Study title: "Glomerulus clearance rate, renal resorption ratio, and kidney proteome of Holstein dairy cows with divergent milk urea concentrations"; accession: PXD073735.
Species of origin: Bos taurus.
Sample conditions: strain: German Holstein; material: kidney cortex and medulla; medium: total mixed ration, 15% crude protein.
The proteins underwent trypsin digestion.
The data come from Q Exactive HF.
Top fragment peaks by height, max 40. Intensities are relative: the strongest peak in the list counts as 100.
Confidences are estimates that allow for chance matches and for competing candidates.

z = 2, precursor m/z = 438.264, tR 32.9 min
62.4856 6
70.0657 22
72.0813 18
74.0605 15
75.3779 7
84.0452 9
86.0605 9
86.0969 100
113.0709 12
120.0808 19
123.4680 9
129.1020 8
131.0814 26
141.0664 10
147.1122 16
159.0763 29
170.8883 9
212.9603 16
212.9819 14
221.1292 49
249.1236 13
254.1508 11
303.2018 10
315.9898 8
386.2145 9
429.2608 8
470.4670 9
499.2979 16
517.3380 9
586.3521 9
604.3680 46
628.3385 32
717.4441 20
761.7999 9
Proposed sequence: GTLSTLGVK
Certainty: 99%
PTMs: none | Elemental formula: C38H70N10O13 | Theoretical neutral mass: 874.5124 Da | Share of listed intensity explained: 55% | Bond coverage: 5 of 8 | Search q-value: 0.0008 | Observed mass: 874.513 Da | Residues whose order the peaks leave open: G1-T2, T5-L6, G7-V8
Fragment matches: 72.0813 imm V; 74.0605 imm T; 86.0969 imm L/I; 129.1020 y1-H2O; 131.0814 a2; 141.0664 b2-H2O; 147.1122 y1; 159.0763 b2; 254.1508 b3-H2O; 303.2018 y3; 429.2608 precursor-H2O 2+; 517.3380 y5; 586.3521 y6-H2O; 604.3680 y6; 717.4441 y7